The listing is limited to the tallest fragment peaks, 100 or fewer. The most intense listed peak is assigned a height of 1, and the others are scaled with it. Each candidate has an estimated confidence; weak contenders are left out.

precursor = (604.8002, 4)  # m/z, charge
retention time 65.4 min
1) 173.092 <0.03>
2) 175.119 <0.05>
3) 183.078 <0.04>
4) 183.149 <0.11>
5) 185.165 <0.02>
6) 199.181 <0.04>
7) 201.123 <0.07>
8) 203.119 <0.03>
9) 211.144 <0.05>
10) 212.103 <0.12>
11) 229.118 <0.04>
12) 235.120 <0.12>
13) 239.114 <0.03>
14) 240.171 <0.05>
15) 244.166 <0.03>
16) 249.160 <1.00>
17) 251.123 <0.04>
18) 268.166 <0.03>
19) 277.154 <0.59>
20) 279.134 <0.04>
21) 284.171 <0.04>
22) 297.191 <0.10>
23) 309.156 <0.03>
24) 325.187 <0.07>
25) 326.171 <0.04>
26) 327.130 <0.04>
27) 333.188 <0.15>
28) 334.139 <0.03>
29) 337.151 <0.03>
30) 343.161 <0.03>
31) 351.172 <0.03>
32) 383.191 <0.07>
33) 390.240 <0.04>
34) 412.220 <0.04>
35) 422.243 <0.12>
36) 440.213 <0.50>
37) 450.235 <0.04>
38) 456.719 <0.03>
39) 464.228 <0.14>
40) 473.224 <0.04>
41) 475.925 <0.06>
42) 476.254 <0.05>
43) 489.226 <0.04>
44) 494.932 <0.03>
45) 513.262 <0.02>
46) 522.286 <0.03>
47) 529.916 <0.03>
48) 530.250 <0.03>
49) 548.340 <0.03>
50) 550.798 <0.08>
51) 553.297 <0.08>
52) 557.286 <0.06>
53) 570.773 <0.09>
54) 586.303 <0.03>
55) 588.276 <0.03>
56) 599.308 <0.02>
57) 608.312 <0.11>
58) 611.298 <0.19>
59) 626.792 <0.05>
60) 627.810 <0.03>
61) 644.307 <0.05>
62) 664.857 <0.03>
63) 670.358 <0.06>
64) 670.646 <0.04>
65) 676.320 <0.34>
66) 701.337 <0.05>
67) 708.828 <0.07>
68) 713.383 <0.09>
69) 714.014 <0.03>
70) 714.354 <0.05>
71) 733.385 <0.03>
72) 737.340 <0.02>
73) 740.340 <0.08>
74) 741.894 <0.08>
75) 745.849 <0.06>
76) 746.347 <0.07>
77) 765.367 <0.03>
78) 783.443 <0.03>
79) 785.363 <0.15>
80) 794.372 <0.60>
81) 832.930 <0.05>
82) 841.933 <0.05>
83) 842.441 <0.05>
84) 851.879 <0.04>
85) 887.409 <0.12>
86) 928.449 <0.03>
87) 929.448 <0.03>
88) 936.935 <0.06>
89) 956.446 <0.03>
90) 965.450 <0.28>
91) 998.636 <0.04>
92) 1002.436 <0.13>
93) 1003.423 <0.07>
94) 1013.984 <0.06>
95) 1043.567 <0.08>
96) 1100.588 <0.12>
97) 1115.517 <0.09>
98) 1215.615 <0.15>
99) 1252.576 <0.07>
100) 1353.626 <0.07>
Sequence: YILPGGIDPHTHLDFEFMGTR 0.99
Mods: none | Molecular formula: C111H162N28O31S | Bonds covered: 17 of 20 | Organism: Psylliodes chrysocephalus | Observed mass: 2415.172 Da | Stretches of unproven order: Y1-I2, G6-I7, G19-T20
Peak identities: a2 249.160, y13 2+ 794.372, b2 277.154, int. PGGID 440.213, y18 3+ 676.320, y17 2+ 965.450, y5 611.298, y3 333.188, y13-H2O 2+ 785.363, y4 464.228, y8 1002.436, int. PH 235.120, int. PGG 212.103, y7 887.409, int. LP-CO 183.149, y9 1115.517, y6 740.340, int. LPGG 325.187, y12 2+ isotope 746.347, int. ID-CO 201.123, y10 1252.576, y11 1353.626, int. GIDP 383.191, y18 2+ 1013.984, y12 2+ 745.849, y16 2+ 936.935, y10 2+ 626.792, y1 175.119, y19 3+ isotope 714.354, int. PHTHLD 701.337, int. LP 211.144, y14 2+ 851.879, b3 390.240, int. PHTH 473.224, int. ID 229.118, int. IDP 326.171, y13 3+ isotope 530.250, y19 3+ 714.014, y13 3+ 529.916, y17-H2O 2+ 956.446, int. LPG 268.166, int. GGID 343.161, int. HT 239.114, y12-NH3 2+ 737.340

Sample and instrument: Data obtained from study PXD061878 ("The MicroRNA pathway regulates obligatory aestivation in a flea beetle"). Sample organism: Psylliodes chrysocephalus. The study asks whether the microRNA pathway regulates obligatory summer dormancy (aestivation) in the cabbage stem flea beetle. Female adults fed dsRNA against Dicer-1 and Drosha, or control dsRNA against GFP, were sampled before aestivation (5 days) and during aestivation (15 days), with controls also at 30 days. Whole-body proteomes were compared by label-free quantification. Sample conditions: material: whole body, adult females (pool of 4). Protease used: trypsin. These are HCD spectra acquired on Q Exactive.